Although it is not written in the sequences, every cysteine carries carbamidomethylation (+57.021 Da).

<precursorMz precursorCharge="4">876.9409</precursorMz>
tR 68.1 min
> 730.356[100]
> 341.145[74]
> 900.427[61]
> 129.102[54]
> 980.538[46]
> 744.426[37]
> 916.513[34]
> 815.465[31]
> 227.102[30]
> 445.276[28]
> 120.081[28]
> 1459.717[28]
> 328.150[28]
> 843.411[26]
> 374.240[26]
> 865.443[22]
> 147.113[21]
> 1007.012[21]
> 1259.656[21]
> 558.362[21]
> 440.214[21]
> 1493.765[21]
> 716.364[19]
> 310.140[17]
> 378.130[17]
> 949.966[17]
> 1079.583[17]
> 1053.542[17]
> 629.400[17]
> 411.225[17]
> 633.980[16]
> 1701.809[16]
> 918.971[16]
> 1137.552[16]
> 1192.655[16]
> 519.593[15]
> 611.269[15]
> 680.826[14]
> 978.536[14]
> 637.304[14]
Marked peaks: 147.113 (y1 +K); 374.240 (y3 +NL); 445.276 (y4 +A); 558.362 (y5 +L); 629.400 (y6 +A); 744.426 (y7 +D); 815.465 (y8 +A); 916.513 (y9 +T); 1259.656 (y12 +DDL); 1493.765 (y14 +SF); 637.304 (b11 2+); 680.826 (b12 2+ +S); 1459.717 (b13 +V); 730.356 (b13 2+); 519.593 (b14 3+ +P); 843.411 (b15 2+ +E); 900.427 (b16 2+ +N); 949.966 (b17 2+ +V); 129.102 (y1-H2O); 227.102 (int. EP); 341.145 (int. PEN); 378.130 (int. FDD); 440.214 (int. VPEN); 120.081 (immonium F)
Potential peptides:
  M[Oxidation]KKKEPVGDDESVPENVLSFDDLTADALANLK | 0.99
PTMs: oxidation on M1
Calculated monoisotopic mass: 3503.7341 Da
Error: +0.1 ppm
Share of listed intensity explained: 71%
Bond coverage: 17 of 31
From protein: Serine--tRNA ligase, cytoplasmic (SARS1, P49591)
Protein positions: 68-99

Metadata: The material is from Homo sapiens. Sample conditions: clinical group: histologically normal; time: fetal; material: ovary; extract: basic reversed-phase peptide fractionation; method: basic reversed-phase fractionation, LTQ Orbitrap Elite; fraction: 22. Proteolysis was carried out with trypsin. Fragmentation was carried out by HCD.